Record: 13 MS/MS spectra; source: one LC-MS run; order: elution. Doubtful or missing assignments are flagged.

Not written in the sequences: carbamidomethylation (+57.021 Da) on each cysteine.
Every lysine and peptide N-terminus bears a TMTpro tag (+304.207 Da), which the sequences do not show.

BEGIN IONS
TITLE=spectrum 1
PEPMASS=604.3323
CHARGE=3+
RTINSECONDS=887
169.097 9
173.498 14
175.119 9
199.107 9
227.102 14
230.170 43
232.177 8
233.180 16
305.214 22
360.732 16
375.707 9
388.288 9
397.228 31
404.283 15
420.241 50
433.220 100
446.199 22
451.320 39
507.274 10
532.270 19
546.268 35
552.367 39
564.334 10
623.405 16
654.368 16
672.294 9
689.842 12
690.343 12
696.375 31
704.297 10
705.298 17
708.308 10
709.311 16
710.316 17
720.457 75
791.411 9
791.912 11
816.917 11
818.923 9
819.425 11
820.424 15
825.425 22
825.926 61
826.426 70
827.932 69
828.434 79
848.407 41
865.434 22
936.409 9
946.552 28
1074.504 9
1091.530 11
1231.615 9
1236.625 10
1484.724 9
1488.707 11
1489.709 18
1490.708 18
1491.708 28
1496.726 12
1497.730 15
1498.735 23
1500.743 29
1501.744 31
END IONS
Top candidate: DSSRDPEPATK (prob. 99%)
Modifications: only the fixed ones
Matched intensity: 39%
Annotation: 305.214 whole tag | 360.732 y4++ | 375.707 b4++ | 420.241 b1+ | 433.220 b5++ | 446.199 internal SSRD | 451.320 y1+ | 507.274 b2+ | 546.268 b7++ | 552.367 y2+ | 623.405 y3+ | 696.375 y10++ | 720.457 y4+ | 848.407 b5-NH3+ | 865.434 b5+ | 946.552 y6+ | 1074.504 b7-NH3+ | 1091.530 b7+

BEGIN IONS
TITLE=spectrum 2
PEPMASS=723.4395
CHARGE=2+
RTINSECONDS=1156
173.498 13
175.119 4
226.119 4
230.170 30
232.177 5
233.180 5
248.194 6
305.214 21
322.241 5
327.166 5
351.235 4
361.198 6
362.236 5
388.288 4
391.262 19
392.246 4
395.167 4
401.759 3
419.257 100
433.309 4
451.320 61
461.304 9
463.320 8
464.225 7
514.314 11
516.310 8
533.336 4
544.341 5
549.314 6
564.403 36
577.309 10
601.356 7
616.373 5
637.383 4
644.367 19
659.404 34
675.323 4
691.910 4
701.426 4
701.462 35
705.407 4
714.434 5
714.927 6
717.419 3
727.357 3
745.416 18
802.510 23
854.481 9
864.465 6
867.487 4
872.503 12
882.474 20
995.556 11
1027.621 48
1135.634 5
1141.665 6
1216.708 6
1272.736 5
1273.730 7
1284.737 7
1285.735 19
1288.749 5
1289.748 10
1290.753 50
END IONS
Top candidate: NPQTHLK (prob. 99%)
Modifications: only the fixed ones
Matched intensity: 60%
Annotation: 226.119 internal PQ | 305.214 whole tag | 327.166 internal PQT | 391.262 a1+ | 401.759 y4++ | 419.257 b1+ | 433.309 y1-H2O+ | 451.320 y1+ | 464.225 internal PQTH | 514.314 y6++ | 516.310 b2+ | 564.403 y2+ | 577.309 internal PQTHL | 616.373 a3+ | 644.367 b3+ | 701.462 y3+ | 714.434 prec-H2O++ | 714.927 prec-NH3++ | 717.419 a4+ | 745.416 b4+ | 802.510 y4+ | 854.481 a5+ | 864.465 b5-H2O+ | 882.474 b5+ | 995.556 b6+ | 1027.621 y6+

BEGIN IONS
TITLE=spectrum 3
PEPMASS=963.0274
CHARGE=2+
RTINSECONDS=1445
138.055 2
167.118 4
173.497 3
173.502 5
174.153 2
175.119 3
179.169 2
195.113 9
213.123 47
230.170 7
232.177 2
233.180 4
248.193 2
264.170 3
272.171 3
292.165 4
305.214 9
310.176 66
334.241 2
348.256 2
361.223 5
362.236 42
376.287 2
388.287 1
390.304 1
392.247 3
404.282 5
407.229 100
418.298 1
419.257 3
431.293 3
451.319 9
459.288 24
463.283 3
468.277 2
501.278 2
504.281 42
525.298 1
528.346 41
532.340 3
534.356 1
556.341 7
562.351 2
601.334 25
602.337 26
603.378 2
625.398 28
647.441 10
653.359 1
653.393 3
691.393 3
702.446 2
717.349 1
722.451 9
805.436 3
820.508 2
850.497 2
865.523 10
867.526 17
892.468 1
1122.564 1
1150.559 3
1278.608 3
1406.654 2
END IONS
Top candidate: SAVENSEEQPVK (prob. 90%)
Modifications: only the fixed ones
Matched intensity: 8%
Annotation: 305.214 whole tag | 392.247 b1+ | 451.319 y1+ | 463.283 b2+ | 534.356 a3+ | 562.351 b3+ | 647.441 y3+ | 691.393 b4+ | 805.436 b5+ | 892.468 b6+ | 1122.564 a8+ | 1150.559 b8+ | 1278.608 b9+

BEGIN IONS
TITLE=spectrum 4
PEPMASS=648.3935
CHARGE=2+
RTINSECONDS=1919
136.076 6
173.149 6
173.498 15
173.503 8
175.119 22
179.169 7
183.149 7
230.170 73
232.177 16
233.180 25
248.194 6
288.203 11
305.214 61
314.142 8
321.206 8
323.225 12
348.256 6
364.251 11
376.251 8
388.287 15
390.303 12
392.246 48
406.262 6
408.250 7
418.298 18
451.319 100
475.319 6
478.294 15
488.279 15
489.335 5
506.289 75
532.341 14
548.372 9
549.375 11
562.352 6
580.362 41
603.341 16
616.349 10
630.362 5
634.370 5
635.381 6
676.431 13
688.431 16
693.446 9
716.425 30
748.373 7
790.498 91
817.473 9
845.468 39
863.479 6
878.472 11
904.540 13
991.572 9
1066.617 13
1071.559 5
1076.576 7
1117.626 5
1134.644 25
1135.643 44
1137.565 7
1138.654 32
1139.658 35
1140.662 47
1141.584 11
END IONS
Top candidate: GGSPIEK (prob. 45%) or none of these (prob. 55%)
Annotation: 305.214 whole tag | 451.319 y1+ | 478.294 a3+ | 488.279 b3-H2O+ | 506.289 b3+ | 562.352 y2-H2O+ | 580.362 y2+ | 603.341 b4+ | 688.431 a5+ | 693.446 y3+ | 716.425 b5+ | 790.498 y4+ | 817.473 a6+ | 845.468 b6+

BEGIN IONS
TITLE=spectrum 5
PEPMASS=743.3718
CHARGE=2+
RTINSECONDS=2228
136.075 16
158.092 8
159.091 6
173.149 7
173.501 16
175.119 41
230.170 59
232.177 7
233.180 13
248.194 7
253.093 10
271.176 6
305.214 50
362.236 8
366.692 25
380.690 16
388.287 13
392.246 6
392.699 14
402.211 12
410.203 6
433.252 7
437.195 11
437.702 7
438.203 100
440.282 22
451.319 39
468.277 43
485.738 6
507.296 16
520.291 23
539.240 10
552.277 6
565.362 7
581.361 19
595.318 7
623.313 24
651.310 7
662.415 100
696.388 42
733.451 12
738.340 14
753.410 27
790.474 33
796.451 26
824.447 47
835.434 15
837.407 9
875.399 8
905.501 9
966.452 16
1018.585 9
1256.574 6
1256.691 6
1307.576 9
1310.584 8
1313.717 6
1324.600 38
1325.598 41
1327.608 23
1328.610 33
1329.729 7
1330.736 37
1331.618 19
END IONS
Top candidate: GCESVEMTLR (prob. 90%)
Modifications: only the fixed ones
Matched intensity: 17%
Annotation: 158.092 y1-NH3+ | 175.119 y1+ | 271.176 y2-NH3+ | 305.214 whole tag | 362.236 b1+ | 520.291 y4+ | 623.313 a3+ | 651.310 b3+ | 738.340 b4+ | 835.434 y7+ | 837.407 b5+ | 966.452 b6+

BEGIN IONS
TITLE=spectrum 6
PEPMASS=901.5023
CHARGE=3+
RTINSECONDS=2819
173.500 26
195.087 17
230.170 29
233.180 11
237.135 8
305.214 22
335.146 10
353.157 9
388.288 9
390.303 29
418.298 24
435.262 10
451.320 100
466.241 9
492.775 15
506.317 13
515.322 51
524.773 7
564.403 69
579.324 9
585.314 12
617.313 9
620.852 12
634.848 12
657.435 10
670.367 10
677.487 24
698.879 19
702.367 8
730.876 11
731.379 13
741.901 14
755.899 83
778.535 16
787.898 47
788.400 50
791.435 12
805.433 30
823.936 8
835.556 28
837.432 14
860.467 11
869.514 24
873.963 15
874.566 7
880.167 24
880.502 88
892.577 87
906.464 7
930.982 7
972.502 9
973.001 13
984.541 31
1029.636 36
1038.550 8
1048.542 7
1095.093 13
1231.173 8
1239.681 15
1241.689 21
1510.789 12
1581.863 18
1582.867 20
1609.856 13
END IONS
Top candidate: IM[Oxidation]RPDDANVAGNVHGGTILK (prob. 99%)
Modifications: oxidation on M2
Matched intensity: 58%
Annotation: 195.087 internal HG | 237.135 internal VH | 305.214 whole tag | 353.157 internal HGGT | 390.303 a1+ | 418.298 b1+ | 451.320 y1+ | 506.317 y7-H2O++ | 515.322 y7++ | 524.773 b6++ | 564.403 y2+ | 617.313 b8++ | 657.435 b3-CH4SO+ | 677.487 y3+ | 702.367 b10++ | 730.876 b11++ | 731.379 b11++ isotope | 778.535 y4+ | 787.898 b12++ | 788.400 b12++ isotope | 835.556 y5+ | 837.432 b13++ | 869.514 b5-CH4SO+ | 874.566 y6-H2O+ | 880.167 prec-CH4SO+++ | 892.577 y6+ | 984.541 b6-CH4SO+ | 1029.636 y7+ | 1048.542 b6+ | 1510.789 b12-CH4SO+ | 1609.856 b13-CH4SO+

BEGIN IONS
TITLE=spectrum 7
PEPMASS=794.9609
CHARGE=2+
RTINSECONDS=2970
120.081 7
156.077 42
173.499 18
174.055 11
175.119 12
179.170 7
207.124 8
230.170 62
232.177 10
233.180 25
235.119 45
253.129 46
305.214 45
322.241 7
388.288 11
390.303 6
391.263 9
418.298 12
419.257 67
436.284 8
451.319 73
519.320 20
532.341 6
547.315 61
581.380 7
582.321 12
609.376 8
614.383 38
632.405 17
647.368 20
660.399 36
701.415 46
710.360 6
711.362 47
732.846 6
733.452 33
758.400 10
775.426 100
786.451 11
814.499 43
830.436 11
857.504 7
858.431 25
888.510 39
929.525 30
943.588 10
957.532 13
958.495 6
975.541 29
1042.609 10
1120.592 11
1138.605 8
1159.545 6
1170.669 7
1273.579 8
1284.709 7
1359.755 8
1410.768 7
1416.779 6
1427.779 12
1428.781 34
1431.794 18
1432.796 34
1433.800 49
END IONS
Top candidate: NQIDLSYK (prob. 99%)
Modifications: only the fixed ones
Matched intensity: 50%
Annotation: 305.214 whole tag | 391.263 a1+ | 419.257 b1+ | 451.319 y1+ | 519.320 a2+ | 547.315 b2+ | 614.383 y2+ | 632.405 a3+ | 660.399 b3+ | 701.415 y3+ | 758.400 b4-NH3+ | 775.426 b4+ | 786.451 prec-NH3++ | 814.499 y4+ | 888.510 b5+ | 929.525 y5+ | 957.532 b6-H2O+ | 975.541 b6+ | 1042.609 y6+ | 1120.592 b7-H2O+ | 1138.605 b7+ | 1170.669 y7+

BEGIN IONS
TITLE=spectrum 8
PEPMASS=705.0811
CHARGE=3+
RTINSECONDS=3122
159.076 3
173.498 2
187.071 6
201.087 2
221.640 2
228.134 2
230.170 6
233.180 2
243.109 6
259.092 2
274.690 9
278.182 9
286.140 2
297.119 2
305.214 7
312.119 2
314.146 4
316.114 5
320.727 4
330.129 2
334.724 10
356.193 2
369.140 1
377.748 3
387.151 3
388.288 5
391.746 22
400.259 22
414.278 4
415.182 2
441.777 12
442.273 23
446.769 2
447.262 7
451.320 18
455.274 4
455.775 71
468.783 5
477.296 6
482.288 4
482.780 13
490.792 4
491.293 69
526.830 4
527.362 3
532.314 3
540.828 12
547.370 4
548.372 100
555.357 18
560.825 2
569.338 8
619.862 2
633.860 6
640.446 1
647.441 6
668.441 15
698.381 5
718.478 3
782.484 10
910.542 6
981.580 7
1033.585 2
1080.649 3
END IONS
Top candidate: HLLNQAVGEEAVPK (prob. 99%)
Modifications: only the fixed ones
Matched intensity: 86%
Annotation: 159.076 internal GE-CO | 187.071 internal GE | 201.087 internal EA | 221.640 b1++ | 228.134 internal LN | 243.109 internal NQ | 259.092 internal EE | 274.690 y2++ | 278.182 b2++ | 286.140 internal VGE | 305.214 whole tag | 312.119 internal EEA-H2O | 314.146 internal NQA | 316.114 internal GEE | 330.129 internal EEA | 334.724 b3++ | 356.193 internal LNQ | 387.151 internal GEEA | 391.746 b4++ | 414.278 a1+ | 415.182 internal VGEE | 442.273 b1+ | 446.769 b5-H2O++ | 447.262 b5-NH3++ | 451.320 y1+ | 455.775 b5++ | 482.288 b6-H2O++ | 482.780 b6-NH3++ | 491.293 b6++ | 527.362 a2+ | 532.314 b7-NH3++ | 540.828 b7++ | 548.372 y2+ | 555.357 b2+ | 560.825 b8-NH3++ | 569.338 b8++ | 633.860 b9++ | 640.446 a3+ | 647.441 y3+ | 668.441 b3+ | 698.381 b10++ | 718.478 y4+ | 782.484 b4+ | 910.542 b5+ | 981.580 b6+ | 1033.585 y7+ | 1080.649 b7+

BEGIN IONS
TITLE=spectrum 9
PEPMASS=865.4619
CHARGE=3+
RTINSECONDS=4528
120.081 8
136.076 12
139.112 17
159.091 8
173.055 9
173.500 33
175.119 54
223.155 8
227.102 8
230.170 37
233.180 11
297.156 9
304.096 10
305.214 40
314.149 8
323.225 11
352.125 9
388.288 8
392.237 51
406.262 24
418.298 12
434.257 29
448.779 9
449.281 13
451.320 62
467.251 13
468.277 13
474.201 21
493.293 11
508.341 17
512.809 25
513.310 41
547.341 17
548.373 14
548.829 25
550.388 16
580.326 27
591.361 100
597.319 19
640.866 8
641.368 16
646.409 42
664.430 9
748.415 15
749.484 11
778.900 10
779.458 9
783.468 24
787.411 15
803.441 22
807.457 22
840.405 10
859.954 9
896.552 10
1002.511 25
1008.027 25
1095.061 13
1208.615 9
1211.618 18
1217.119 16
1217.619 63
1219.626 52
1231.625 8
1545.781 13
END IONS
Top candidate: TSSPAQGVGASVSAMRPDLGFVR (prob. 90%)
Modifications: only the fixed ones
Matched intensity: 30%
Annotation: 120.081 immonium F | 175.119 y1+ | 297.156 internal PAQ | 305.214 whole tag | 406.262 b1+ | 493.293 b2+ | 580.326 b3+ | 591.361 y5+ | 748.415 b5+ | 803.441 y7+ | 859.954 y17++ | 1002.511 b18++ | 1008.027 y20++ | 1095.061 y22++ | 1231.625 y11-NH3+ | 1545.781 y15-NH3+

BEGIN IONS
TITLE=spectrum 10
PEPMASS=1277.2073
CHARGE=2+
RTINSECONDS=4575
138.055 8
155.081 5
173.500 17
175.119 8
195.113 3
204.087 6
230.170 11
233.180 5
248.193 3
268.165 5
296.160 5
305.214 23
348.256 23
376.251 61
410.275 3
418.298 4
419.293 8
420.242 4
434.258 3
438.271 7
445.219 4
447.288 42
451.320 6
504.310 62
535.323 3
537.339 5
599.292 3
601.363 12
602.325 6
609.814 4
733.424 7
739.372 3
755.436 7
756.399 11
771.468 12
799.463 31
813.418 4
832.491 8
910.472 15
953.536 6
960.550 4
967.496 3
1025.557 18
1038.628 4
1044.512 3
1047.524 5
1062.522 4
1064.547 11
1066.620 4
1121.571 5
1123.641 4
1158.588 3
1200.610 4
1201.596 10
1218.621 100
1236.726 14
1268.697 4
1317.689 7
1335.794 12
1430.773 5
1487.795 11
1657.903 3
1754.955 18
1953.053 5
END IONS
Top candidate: AAGPPTPGLGLVPGPGPGPGPGSVSR (prob. 99%)
Modifications: only the fixed ones
Matched intensity: 84%
Annotation: 155.081 internal GP | 175.119 y1+ | 195.113 internal PP | 268.165 internal PGL | 296.160 internal PPT | 305.214 whole tag | 348.256 a1+ | 376.251 b1+ | 419.293 a2+ | 438.271 internal PGLGL | 447.288 b2+ | 504.310 b3+ | 537.339 internal PGLGLV | 601.363 b4+ | 602.325 y6+ | 609.814 y14++ | 739.372 y8-NH3+ | 756.399 y8+ | 771.468 a6+ | 799.463 b6+ | 813.418 y9+ | 910.472 y10+ | 953.536 b8+ | 967.496 y11+ | 1025.557 y23++ | 1038.628 a9+ | 1047.524 y12-NH3+ | 1064.547 y12+ | 1066.620 b9+ | 1121.571 y13+ | 1123.641 b10+ | 1200.610 y14-H2O+ | 1201.596 y14-NH3+ | 1218.621 y14+ | 1236.726 b11+ | 1268.697 prec-NH3++ | 1317.689 y15+ | 1335.794 b12+ | 1430.773 y16+ | 1487.795 y17+ | 1657.903 y19+ | 1754.955 y20+ | 1953.053 y22+

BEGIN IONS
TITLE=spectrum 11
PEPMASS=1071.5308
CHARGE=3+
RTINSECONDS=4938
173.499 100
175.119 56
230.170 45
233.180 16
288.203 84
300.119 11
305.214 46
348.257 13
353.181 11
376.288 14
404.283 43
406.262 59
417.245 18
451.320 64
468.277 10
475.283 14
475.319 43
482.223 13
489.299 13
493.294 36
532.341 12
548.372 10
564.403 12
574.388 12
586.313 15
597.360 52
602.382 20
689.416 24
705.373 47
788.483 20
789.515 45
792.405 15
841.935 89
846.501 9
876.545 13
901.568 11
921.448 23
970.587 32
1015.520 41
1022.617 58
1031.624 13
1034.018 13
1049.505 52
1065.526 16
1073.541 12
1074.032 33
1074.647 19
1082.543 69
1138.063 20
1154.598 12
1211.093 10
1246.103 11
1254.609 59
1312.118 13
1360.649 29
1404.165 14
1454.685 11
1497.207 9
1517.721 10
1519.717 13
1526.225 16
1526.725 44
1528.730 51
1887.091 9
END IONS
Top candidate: TSPDSEQPPASEPVWERPWSVEEIR (prob. 99%)
Modifications: only the fixed ones
Matched intensity: 52%
Annotation: 175.119 y1+ | 288.203 y2+ | 300.119 internal SPD | 305.214 whole tag | 353.181 internal PPAS | 406.262 b1+ | 417.245 y3+ | 475.283 b2-H2O+ | 482.223 internal PPASE | 493.294 b2+ | 586.313 y9++ | 705.373 b4+ | 792.405 b5+ | 841.935 y13++ | 921.448 b6+ | 1015.520 y8+ | 1034.018 y17++ | 1049.505 b7+ | 1065.526 prec-H2O+++ | 1073.541 y18-H2O++ | 1074.032 y18-NH3++ | 1082.543 y18++ | 1138.063 y19-NH3++ | 1154.598 y9-NH3+ | 1211.093 y20++ | 1246.103 y21-NH3++ | 1254.609 y21++ | 1312.118 y22++ | 1360.649 y23++ | 1404.165 y24++ | 1454.685 b23-NH3++

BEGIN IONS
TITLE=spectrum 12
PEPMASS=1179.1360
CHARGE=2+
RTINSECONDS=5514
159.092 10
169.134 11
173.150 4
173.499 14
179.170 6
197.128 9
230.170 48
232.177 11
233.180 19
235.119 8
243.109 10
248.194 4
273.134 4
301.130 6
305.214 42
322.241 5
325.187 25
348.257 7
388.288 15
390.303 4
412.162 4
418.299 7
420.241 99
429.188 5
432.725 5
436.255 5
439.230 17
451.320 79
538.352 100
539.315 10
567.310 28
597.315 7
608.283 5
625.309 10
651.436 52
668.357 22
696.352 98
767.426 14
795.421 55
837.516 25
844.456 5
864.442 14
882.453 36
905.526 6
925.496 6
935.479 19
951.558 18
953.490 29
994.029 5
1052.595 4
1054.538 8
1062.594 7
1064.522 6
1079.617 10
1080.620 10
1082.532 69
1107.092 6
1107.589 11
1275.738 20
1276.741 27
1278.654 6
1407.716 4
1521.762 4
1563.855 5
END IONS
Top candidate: DFEVSAEPVQNWLSK (prob. 99%)
Modifications: only the fixed ones
Matched intensity: 82%
Annotation: 159.092 immonium W | 169.134 internal PV-CO | 197.128 internal PV | 243.109 internal QN | 273.134 internal NW-CO | 301.130 internal NW | 305.214 whole tag | 325.187 internal PVQ | 420.241 b1+ | 429.188 internal QNW | 439.230 internal PVQN | 451.320 y1+ | 538.352 y2+ | 539.315 a2+ | 567.310 b2+ | 625.309 internal PVQNW | 651.436 y3+ | 668.357 a3+ | 696.352 b3+ | 767.426 a4+ | 795.421 b4+ | 837.516 y4+ | 864.442 b5-H2O+ | 882.453 b5+ | 925.496 a6+ | 935.479 b6-H2O+ | 951.558 y5+ | 953.490 b6+ | 1054.538 a7+ | 1062.594 y6-NH3+ | 1064.522 b7-H2O+ | 1079.617 y6+ | 1080.620 y6+ isotope | 1082.532 b7+ | 1275.738 y8+ | 1276.741 y8+ isotope | 1278.654 b9+

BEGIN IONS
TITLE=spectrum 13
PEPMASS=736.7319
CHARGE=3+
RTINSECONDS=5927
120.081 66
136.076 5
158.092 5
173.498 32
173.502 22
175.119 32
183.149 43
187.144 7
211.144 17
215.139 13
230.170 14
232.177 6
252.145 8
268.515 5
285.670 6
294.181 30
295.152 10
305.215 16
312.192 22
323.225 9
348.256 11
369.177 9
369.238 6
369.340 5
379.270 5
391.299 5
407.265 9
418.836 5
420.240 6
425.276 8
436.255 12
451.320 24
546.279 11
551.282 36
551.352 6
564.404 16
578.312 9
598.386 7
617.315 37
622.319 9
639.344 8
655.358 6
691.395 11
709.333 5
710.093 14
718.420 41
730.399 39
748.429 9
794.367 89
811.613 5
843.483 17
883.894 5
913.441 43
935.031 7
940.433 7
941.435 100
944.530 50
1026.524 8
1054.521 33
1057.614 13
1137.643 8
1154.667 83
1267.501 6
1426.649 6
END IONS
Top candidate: MDADGFLPITLIASFHR (prob. 99%)
Modifications: only the fixed ones
Matched intensity: 70%
Annotation: 120.081 immonium F | 158.092 y1-NH3+ | 175.119 y1+ | 183.149 internal LP-CO | 187.144 internal IT-CO | 211.144 internal LP | 215.139 internal IT | 294.181 internal PIT-H2O | 295.152 y2-NH3+ | 305.215 whole tag | 312.192 internal PIT | 425.276 internal LPIT | 436.255 b1+ | 546.279 y4+ | 551.282 b2+ | 617.315 y5+ | 622.319 b3+ | 730.399 y6+ | 794.367 b5+ | 843.483 y7+ | 913.441 a6+ | 941.435 b6+ | 944.530 y8+ | 1026.524 a7+ | 1054.521 b7+ | 1057.614 y9+ | 1137.643 y10-NH3+ | 1154.667 y10+

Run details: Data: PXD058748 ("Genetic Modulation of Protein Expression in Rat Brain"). Sample from Rattus norvegicus. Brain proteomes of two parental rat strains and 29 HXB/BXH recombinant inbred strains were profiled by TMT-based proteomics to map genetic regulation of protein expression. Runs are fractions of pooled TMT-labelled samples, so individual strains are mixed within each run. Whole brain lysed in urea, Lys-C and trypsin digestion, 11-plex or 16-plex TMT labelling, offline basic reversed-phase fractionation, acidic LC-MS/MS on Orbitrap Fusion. Sample conditions: material: whole brain. Protease: trypsin. How were the spectra acquired? On Orbitrap Fusion, using HCD.